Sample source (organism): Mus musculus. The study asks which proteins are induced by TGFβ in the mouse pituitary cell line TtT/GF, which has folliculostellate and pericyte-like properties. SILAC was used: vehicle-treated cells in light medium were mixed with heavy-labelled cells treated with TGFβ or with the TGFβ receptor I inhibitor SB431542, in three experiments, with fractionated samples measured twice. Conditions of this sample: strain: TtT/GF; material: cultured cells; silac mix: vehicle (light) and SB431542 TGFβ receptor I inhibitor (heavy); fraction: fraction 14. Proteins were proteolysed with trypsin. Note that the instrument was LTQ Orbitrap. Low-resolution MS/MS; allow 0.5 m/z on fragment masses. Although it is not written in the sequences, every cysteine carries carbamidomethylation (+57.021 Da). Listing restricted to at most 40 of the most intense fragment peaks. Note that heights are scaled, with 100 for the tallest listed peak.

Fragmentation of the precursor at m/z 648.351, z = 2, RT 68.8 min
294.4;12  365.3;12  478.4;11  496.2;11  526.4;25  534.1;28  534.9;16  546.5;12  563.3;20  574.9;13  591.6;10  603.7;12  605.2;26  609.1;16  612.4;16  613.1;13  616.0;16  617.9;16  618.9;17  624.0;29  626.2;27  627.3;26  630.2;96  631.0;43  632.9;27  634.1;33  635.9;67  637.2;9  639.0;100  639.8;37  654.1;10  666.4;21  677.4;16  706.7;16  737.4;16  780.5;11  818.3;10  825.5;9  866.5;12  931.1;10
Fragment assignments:
| m/z | ion |
|---|---|
| 294.4 | y2 |
| 365.3 | y3 |
| 478.4 | y4 |
| 563.3 | y10++ |
| 609.1 | y5 |
| 630.2 | b6 |
| 631.0 | b6 isotope |
| 639.0 | precursor-H2O++ |
| 666.4 | y6 |
| 737.4 | y7 |
| 818.3 | b8 |
| 866.5 | y8 |
Suggested sequence: AVCVEAGMIALR[Label:13C(6)] (prob. 99%)
Mods: a heavy SILAC label on R12
Source protein: 26S proteasome regulatory subunit 6A (Psmc3, O88685)
Protein's organism: Mus musculus
Precursor neutral mass: 1294.687 Da
Order not shown by the fragments: A1-V2, C3-V4, L11-R12